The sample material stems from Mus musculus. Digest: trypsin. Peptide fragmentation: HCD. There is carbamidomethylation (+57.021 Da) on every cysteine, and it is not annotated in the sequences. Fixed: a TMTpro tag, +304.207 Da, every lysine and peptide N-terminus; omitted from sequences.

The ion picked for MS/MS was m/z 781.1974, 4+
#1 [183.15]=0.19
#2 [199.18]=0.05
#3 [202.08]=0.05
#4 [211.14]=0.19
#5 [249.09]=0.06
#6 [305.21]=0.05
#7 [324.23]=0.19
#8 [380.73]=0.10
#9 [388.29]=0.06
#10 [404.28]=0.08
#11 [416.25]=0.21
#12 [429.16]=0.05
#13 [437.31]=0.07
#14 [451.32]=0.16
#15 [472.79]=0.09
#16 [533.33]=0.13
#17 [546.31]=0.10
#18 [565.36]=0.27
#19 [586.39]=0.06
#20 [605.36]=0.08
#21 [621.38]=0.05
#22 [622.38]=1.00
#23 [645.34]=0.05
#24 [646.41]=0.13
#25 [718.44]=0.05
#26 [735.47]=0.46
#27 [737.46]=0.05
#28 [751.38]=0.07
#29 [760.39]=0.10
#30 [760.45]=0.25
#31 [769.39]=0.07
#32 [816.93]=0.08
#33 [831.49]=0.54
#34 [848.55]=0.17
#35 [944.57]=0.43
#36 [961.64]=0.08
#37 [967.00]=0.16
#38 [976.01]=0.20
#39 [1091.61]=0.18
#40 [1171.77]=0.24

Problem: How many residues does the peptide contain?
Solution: 23 residues.

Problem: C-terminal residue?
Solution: Lysine, written K.

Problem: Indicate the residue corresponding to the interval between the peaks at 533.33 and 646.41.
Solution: Delta = 113.08; match: leucine or isoleucine (L/I) (residue mass 113.08).

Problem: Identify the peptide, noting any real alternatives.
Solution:
1. VELNALM(ox)TDETISNVPILILGNK (99%)

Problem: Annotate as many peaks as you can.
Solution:
m/z 183.15: int PI-CO
m/z 202.08: int SN
m/z 211.14: int PI
m/z 249.09: int M(ox)T
m/z 305.21: whole tag
m/z 324.23: int PIL
m/z 404.28: b1
m/z 437.31: int PILI
m/z 451.32: y1
m/z 533.33: b2
m/z 565.36: y2
m/z 586.39: y8++
m/z 605.36: y3-NH3
m/z 622.38: y3
m/z 646.41: b3
m/z 718.44: y4-NH3
m/z 735.47: y4
m/z 760.45: b4
m/z 831.49: b5
m/z 848.55: y5
m/z 944.57: b6
m/z 961.64: y6
m/z 1091.61: b7
m/z 1171.77: y8

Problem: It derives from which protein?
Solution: Small COPII coat GTPase SAR1A (Sar1a, P36536), residues 113 to 135.

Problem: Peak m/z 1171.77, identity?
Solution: The peak at m/z 1171.77 is the ion y8, which here means the last 8 residues (PILILGNK), charge 1+.

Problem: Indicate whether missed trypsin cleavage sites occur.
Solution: Missed cleavages: none.

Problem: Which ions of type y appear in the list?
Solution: y1, y2, y3, y4, y5, y6 and y8.